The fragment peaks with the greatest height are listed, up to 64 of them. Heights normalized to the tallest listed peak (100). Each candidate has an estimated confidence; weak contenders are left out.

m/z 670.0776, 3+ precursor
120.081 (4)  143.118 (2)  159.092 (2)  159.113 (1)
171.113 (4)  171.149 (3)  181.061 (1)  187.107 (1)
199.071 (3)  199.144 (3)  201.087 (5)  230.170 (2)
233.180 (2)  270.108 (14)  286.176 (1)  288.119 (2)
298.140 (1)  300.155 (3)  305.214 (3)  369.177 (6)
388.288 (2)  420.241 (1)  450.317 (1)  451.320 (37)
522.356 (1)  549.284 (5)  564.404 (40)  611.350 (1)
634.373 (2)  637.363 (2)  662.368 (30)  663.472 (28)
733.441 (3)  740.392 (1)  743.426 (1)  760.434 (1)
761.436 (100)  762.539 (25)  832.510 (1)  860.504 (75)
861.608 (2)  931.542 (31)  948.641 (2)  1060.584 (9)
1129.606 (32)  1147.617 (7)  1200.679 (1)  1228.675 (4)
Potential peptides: {"(tmtpro)-DELVVAESVVVIK(tmtpro)": "tentative, 55%", "(tmtpro)-DEIVVAESVVVIK(tmtpro)": "tentative, 45%"}
Observed mass: 2007.211 Da
Assignments (best match): 451.32 is y1; 564.40 is y2; 663.47 is y3; 762.54 is y4; 861.61 is y5; 948.64 is y6; 420.24 is b1; 549.28 is b2; 662.37 is b3; 761.44 is b4; 860.50 is b5; 931.54 is b6; 1060.58 is b7; 1147.62 is b8; 743.43 is b4-H2O; 1129.61 is b8-H2O; 1228.68 is b9-H2O; 634.37 is a3; 733.44 is a4; 832.51 is a5; 143.12 is int. VA-CO; 159.11 is int. SV-CO; 171.11 is int. VA; 171.15 is int. VV-CO; 187.11 is int. SV; 199.14 is int. VV; 201.09 is int. AE; 270.11 is int. AES-H2O; 286.18 is int. SVV; 288.12 is int. AES; 300.16 is int. VAE; 305.21 is tag ion

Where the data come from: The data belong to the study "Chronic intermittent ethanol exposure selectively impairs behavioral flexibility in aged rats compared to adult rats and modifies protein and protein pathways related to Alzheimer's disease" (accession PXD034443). Organism of origin: Rattus norvegicus. Conditions of this sample: material: hippocampus; time: aged (70 weeks old at start); tmt mix: ethanol gavage and water gavage rats; fraction: 23. Cleavage enzyme: trypsin. These spectra were measured on Q Exactive HF.